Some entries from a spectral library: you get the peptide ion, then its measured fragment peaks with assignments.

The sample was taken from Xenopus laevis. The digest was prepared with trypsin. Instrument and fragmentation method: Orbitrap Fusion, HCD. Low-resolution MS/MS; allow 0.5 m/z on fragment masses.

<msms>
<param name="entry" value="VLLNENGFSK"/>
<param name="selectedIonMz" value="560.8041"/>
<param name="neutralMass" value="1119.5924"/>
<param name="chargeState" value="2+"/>
<mz>129.04 130.10 136.07 147.04 175.12 185.09 201.11 213.10 214.06 239.13 244.07 272.06 302.22 309.97 320.19 333.03 371.43 398.24 426.31 438.07 455.10 469.12 488.81 489.73 505.42 527.96 552.19 555.35 626.66 629.28 652.29 653.31 681.22 683.90 723.34 724.34 770.10 778.34 795.20 796.23 843.47 844.44 851.50 890.41 891.40 892.41 900.17 908.32 909.34 910.40 947.23 950.37 1008.87 1021.37 1022.45 1023.44 1031.66 1078.23 1101.35 1104.69 1105.46 1107.50 1116.24 1130.39</mz>
<relInt>95 23 26 22 30 100 18 74 17 11 13 13 10 8 10 9 9 14 14 16 18 24 17 16 19 22 29 16 10 11 89 36 23 22 50 27 15 16 60 45 21 9 17 7 9 12 6 100 61 7 6 7 2 18 13 2 3 2 1 2 1 1 2 1</relInt>
<ann>"y1-H2O" "" "" "y1" "" "a2" "" "b2" "" "" "" "" "" "" "" "" "" "y7++" "" "y4" "" "" "" "" "" "" "" "" "" "" "" "" "y6" "" "" "" "" "" "y7" "" "" "" "" "y8-H2O" "" "" "" "y8" "y8 iso1" "" "" "" "" "y9" "y9 iso1" "" "" "" "" "" "" "" "" ""</ann>
</msms>
Reliability: very high

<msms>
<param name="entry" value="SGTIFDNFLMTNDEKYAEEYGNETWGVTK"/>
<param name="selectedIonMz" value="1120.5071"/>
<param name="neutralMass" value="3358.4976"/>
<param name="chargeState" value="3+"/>
<mz>129.03 130.15 136.04 159.05 169.14 187.19 201.15 228.05 246.02 248.23 249.12 277.02 331.15 341.12 342.15 348.04 359.14 377.17 404.15 405.20 444.19 459.61 461.21 489.95 559.22 560.20 588.30 590.22 591.12 592.09 607.42 621.10 636.98 643.27 650.82 691.28 710.18 718.21 719.26 760.89 784.99 795.71 819.35 847.29 865.30 866.20 882.26 887.77 921.62 950.42 990.31 991.36 992.44 995.78 1011.74 1016.70 1049.23 1072.92 1073.55 1082.34 1117.76 1144.94 1150.70 1154.35 1169.33 1183.11 1228.56 1230.62 1239.29 1240.15 1243.70 1252.97 1312.95 1331.71 1356.13 1370.15 1371.11 1398.80 1412.65 1427.62 1428.40 1430.34 1431.15 1439.61 1501.36 1502.18 1508.87 1553.30 1559.76 1580.57 1603.30 1608.39 1646.64 1647.61 1649.37 1700.75 1774.45 1777.95 1788.55 1823.62</mz>
<relInt>69 22 46 27 19 32 24 41 50 42 26 35 44 48 25 35 23 46 43 21 20 25 20 19 67 28 19 23 17 27 13 19 20 18 13 41 27 33 26 20 18 15 17 31 32 16 34 23 26 24 22 69 27 22 29 27 28 86 55 44 56 60 42 43 49 100 57 38 48 35 35 41 48 26 27 46 26 32 33 40 43 46 40 32 75 92 16 16 13 17 9 9 9 12 12 14 11 11 10 11</relInt>
<ann>"y1-H2O" "" "immonium Y" "immonium W" "" "" "" "b3-H2O" "b3" "y2" "" "" "" "b4-H2O" "" "" "b4" "" "y4" "" "" "" "" "" "" "" "" "y5" "" "" "" "b6" "" "" "" "y6" "" "" "" "" "" "" "" "" "" "" "b8" "y15++" "" "" "" "y9" "y9 iso1" "" "" "" "" "" "" "" "y19++" "" "" "y10" "" "y20++" "" "" "y21++" "" "" "" "y22++" "" "" "y23++" "" "" "y12" "y24++" "" "" "" "" "y25++" "" "" "" "" "" "" "y27++" "y14" "" "" "" "" "" "" ""</ann>
</msms>
Reliability: very high

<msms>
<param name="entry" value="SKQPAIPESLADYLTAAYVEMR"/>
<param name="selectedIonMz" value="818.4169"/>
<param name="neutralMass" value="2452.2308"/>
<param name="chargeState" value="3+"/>
<mz>129.04 136.10 169.10 173.00 175.05 199.13 213.04 215.23 216.05 227.12 234.92 296.01 306.01 314.11 327.11 341.11 344.15 365.14 427.16 435.14 462.15 465.28 467.98 497.18 521.19 522.19 529.32 534.28 539.13 567.33 613.10 625.22 626.25 674.90 697.23 698.30 701.68 758.10 764.40 768.27 769.33 793.19 839.33 840.35 877.45 879.39 915.27 940.37 941.45 976.58 981.74 987.03 1033.37 1045.22 1046.27 1053.49 1054.47 1070.87 1106.13 1107.31 1124.48 1125.70 1132.54 1195.46 1219.88 1226.48 1235.31 1237.64 1238.65 1259.78 1314.73 1331.61 1332.48 1348.48 1356.68 1364.03 1401.36 1402.57 1403.50 1404.67 1408.82 1470.44 1507.05 1508.00 1513.76 1514.89 1523.69 1582.94 1604.77 1614.65 1665.82 1675.58 1683.83 1701.83 1733.91 1759.81 1784.35 1798.82 1829.82 1879.72</mz>
<relInt>32 52 22 19 25 14 12 13 19 31 15 14 21 19 10 11 20 10 12 10 12 10 9 9 12 11 12 15 12 11 36 43 19 13 47 23 22 17 16 68 36 16 39 29 22 18 16 100 49 20 47 24 14 11 13 41 27 11 21 16 12 15 12 15 10 7 16 10 16 7 7 17 11 6 6 13 8 8 11 5 11 9 3 3 2 2 4 3 2 1 2 1 3 2 4 1 2 2 3 3</relInt>
<ann>"" "immonium Y" "" "" "y1" "b2-NH3" "" "" "b2" "" "" "" "y2" "" "b3-NH3" "" "b3" "" "" "y3" "" "" "" "" "" "" "" "y4" "" "" "" "b6" "b6 iso1" "" "y5" "y5 iso1" "y12++" "" "" "y6" "y6 iso1" "" "y7" "" "" "b17++" "y16++" "y8" "y8 iso1" "" "" "" "" "" "" "y9" "y9 iso1" "" "" "" "" "" "" "" "" "" "" "b12" "" "" "" "y11" "y11 iso1" "" "" "" "" "y12" "" "" "" "" "" "" "b14" "b14 iso1" "" "" "" "b15" "" "" "" "" "" "" "" "" "" ""</ann>
</msms>
Reliability: very high

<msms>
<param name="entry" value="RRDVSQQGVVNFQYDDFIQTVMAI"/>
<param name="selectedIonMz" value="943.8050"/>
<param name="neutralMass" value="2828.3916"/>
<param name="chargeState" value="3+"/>
<mz>120.23 129.06 130.08 132.08 136.05 175.08 200.20 201.05 203.14 212.12 226.13 244.09 325.24 329.25 334.10 353.12 371.10 385.24 403.24 407.41 428.22 435.60 443.17 464.23 510.23 513.60 563.22 570.64 595.43 598.34 620.22 636.74 676.40 686.29 687.16 693.95 744.61 758.02 760.49 774.27 788.36 793.96 800.14 817.65 840.33 893.34 897.16 898.13 954.57 955.39 991.43 1014.07 1028.18 1028.88 1070.68 1084.72 1085.53 1148.77 1149.40 1177.28 1190.29 1191.05 1199.25 1200.02 1235.22 1239.77 1248.88 1249.70 1279.12 1300.30 1314.59 1315.58 1341.66 1350.28 1351.36 1400.64 1410.16 1415.66 1416.70 1418.82 1472.74 1503.70 1533.54 1544.50 1552.58 1572.81 1592.97 1605.42 1613.43 1620.71 1629.66 1652.31 1696.67 1725.69 1733.82 1737.70 1828.02 1908.79 1919.52 1951.41</mz>
<relInt>9 16 10 11 19 14 8 9 30 20 8 17 6 6 12 5 6 5 6 6 6 5 6 5 5 15 13 5 6 6 12 15 8 8 10 9 7 24 5 5 7 25 24 7 8 6 28 8 100 30 11 14 92 28 27 89 40 46 18 19 87 71 47 25 30 17 45 20 18 17 32 10 8 17 7 4 4 6 12 3 3 4 2 3 8 4 4 2 2 1 2 3 2 2 2 1 1 2 2 2</relInt>
<ann>"immonium F" "a1" "" "y1" "immonium Y" "" "" "" "y2" "" "" "" "" "" "y3" "" "" "" "" "" "b3" "" "" "b8++" "" "b9++" "b10++" "" "" "" "b11++" "b16+++" "" "" "" "b12++" "" "b13++" "" "" "" "" "b20+++" "" "" "" "b15++" "" "b16++" "" "" "" "b17++" "" "" "b18++" "" "b19++" "" "" "b20-H2O++" "" "b20++" "" "" "b11 or b21-H2O++" "b21++" "" "" "" "b22++" "" "" "" "" "" "" "" "" "" "" "" "" "" "" "y13-H2O" "" "" "" "" "" "" "" "" "" "" "" "" "" ""</ann>
</msms>
Reliability: very high

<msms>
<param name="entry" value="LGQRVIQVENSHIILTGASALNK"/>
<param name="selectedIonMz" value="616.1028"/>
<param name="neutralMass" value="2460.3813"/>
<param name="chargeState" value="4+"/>
<mz>129.12 147.09 159.01 171.08 173.08 175.00 226.03 235.04 244.05 261.15 263.35 264.23 320.15 320.91 339.18 341.40 374.14 398.87 414.26 439.48 440.80 445.27 469.37 483.02 532.20 554.29 577.33 582.44 587.55 588.24 660.20 667.53 681.43 682.30 700.76 734.47 738.08 794.60 796.60 797.27 834.04 851.11 856.58 865.44 874.27 875.42 913.35 921.57 943.72 957.51 987.58 988.43 1001.20 1023.51 1026.49 1045.00 1055.82 1094.18 1101.55 1102.65 1111.53 1137.50 1143.41 1174.71 1207.58 1220.68 1224.51 1227.74 1249.62 1294.69 1315.47 1325.84 1341.45 1361.64 1373.89 1387.64 1405.56 1414.60 1420.18 1424.60 1513.46 1572.75 1598.59 1648.68 1658.63 1667.74</mz>
<relInt>26 10 11 12 22 19 11 81 10 25 23 10 29 14 11 17 15 12 7 11 11 18 7 9 22 15 51 13 13 16 40 100 63 27 37 57 55 53 67 41 13 16 12 62 19 15 7 27 6 7 18 7 35 7 5 6 4 4 7 3 4 5 3 3 4 2 4 2 2 2 2 1 2 1 1 2 1 1 1 2 1 1 2 2 1 4</relInt>
<ann>"y1-H2O" "y1" "" "b2" "" "" "" "" "y2-NH3" "y2" "" "" "" "" "" "" "y3" "" "" "" "" "y4" "" "" "y5" "b5" "" "" "" "" "y7" "b6" "b12++" "" "" "b21+++" "b13++" "b14++" "" "" "y16++" "b15++" "y9-H2O" "" "y9" "" "" "" "" "" "y10" "y10 iso1" "" "b9" "" "b20++" "" "" "b21++" "" "" "" "" "y22++" "b11-NH3" "" "b11" "" "" "" "" "" "" "b12" "" "" "" "" "" "" "" "" "" "" "" ""</ann>
</msms>
Reliability: very high

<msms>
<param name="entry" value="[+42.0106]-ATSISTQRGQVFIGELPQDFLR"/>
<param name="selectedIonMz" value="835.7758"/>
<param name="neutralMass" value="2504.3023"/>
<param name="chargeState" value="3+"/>
<mz>120.25 129.13 136.04 173.10 183.11 199.24 241.95 262.07 266.11 284.20 285.13 299.29 300.15 302.07 356.36 387.09 388.27 397.19 405.53 417.19 435.19 436.13 452.00 487.99 502.13 509.57 537.03 542.18 586.66 588.28 605.02 630.30 651.39 658.07 668.26 679.39 728.23 757.23 758.24 765.55 775.26 776.27 817.07 822.38 877.48 888.43 920.16 927.32 936.78 942.90 952.48 959.19 1002.62 1046.55 1072.53 1073.54 1074.48 1075.48 1103.14 1143.28 1146.51 1171.52 1172.49 1187.57 1203.78 1237.10 1246.41 1256.77 1266.22 1272.45 1318.52 1319.67 1334.58 1335.62 1377.32 1389.25 1411.90 1427.31 1444.75 1454.56 1490.29 1496.85 1508.49 1522.97 1544.48 1561.81 1585.71 1589.07 1605.72 1607.49 1618.57 1635.75 1674.69 1730.99 1732.83 1766.79 1775.02 1818.70 1965.85 1992.29</mz>
<relInt>24 33 18 12 14 24 21 14 29 32 16 16 15 19 15 11 23 29 15 25 16 16 15 14 11 16 15 11 24 12 12 14 13 11 12 13 19 25 15 14 100 55 17 27 20 31 17 15 17 16 14 13 30 97 40 30 48 56 16 25 19 24 36 26 8 9 9 13 14 12 20 24 11 15 11 10 10 5 9 5 11 5 4 3 4 4 4 4 5 7 3 3 4 3 6 4 4 4 3 3</relInt>
<ann>"" "" "" "" "" "" "" "" "" "" "" "" "" "b3" "" "" "y6++" "b4-H2O" "" "y3-H2O" "y3" "" "" "" "b5" "" "" "" "" "" "" "" "" "" "y11++" "" "" "" "" "" "y6" "y6 iso1" "" "" "" "y7" "" "b9-NH3" "" "y16-H2O++" "y16++" "" "y17++" "y18++" "b10" "b10 iso1" "y9" "" "" "" "y20++" "b11" "" "y10" "" "" "" "" "" "" "b12" "" "y11" "" "" "" "" "" "" "" "" "" "" "" "" "y13" "" "" "" "" "" "" "" "b16" "" "" "y15" "" "" ""</ann>
</msms>
Reliability: very high